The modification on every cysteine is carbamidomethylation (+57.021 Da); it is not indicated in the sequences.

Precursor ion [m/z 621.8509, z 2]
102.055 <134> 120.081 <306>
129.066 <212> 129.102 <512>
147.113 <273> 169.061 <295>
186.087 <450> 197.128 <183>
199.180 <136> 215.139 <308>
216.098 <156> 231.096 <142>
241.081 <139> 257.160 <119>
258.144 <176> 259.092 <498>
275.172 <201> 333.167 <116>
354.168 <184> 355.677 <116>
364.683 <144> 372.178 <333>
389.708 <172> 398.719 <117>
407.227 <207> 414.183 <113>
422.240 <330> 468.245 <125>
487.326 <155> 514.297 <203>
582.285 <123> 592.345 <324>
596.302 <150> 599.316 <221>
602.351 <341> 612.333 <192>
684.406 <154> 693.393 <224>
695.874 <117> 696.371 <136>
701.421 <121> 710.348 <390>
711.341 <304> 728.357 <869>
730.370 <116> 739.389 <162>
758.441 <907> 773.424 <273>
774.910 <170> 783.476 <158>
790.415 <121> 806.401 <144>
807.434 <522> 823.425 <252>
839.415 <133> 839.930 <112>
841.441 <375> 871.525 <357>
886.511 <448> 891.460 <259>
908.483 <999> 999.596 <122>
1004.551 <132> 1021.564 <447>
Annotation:
147.113	y1
487.326	y5
602.351	y6
701.421	y7
758.441	y8
871.525	y9
259.092	b2
372.178	b3
129.102	y1-H2O
241.081	b2-H2O
354.168	b3-H2O
102.055	a1
231.096	a2
Candidate peptides:
- EELIGVN[Deamidated]AGIVK [99%]
Modified residues: deamidation on N7; Elemental formula: C55H95N13O19; Precursor mass error: +0.4 ppm; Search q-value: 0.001; Precursor neutral mass: 1241.687 Da; Residues whose order the peaks leave open: A8-V11

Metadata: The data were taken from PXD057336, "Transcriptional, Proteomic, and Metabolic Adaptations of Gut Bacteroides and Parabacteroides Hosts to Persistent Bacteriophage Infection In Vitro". For digestion, trypsin was used. Setup: Orbitrap Exploris 480, HCD.